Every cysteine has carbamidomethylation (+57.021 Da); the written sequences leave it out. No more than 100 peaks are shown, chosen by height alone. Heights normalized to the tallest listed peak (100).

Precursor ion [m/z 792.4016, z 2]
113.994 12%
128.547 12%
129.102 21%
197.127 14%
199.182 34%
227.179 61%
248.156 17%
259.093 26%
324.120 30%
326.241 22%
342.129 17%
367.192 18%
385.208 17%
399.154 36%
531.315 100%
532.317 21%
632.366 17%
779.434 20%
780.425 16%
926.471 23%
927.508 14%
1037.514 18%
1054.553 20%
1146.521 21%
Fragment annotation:
- y2 +TK, 248.156
- y5 +PSV, 531.315
- y6 +T, 632.366
- y7 +F, 779.434
- y9 +QF, 1054.553
- b2 +EE, 259.093
- y1-H2O, 129.102
- y9-NH3, 1037.514
- b3-H2O, 342.129
- b4-H2O, 399.154
- int TPSV, 385.208
- y5 isotope, 532.317
Ranking: {"EETGIQFFTPSVTK": 0.90}
Modified residues: none
Chemical formula: C72H110N16O24
Calculated monoisotopic mass: 1582.7879 Da
Error: +0.5 ppm
Matched intensity: 54%
Bonds covered: 6 of 13
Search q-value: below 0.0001
From protein: ATP-dependent zinc metalloprotease FtsH (ftsH, O69076)
Residues: 81-94
Observed mass: 1582.789 Da

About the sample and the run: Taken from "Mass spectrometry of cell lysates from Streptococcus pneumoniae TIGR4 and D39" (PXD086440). Species in the dataset: Streptococcus pneumoniae TIGR4 and Streptococcus pneumoniae D39. Sample conditions: strain: TIGR4; genotype: wild type; material: cell lysate; extract: size-exclusion fractions 4-5, >10 kDa, SDS-PAGE band. The proteins had been digested by trypsin. Analysis was carried out on Q Exactive HF.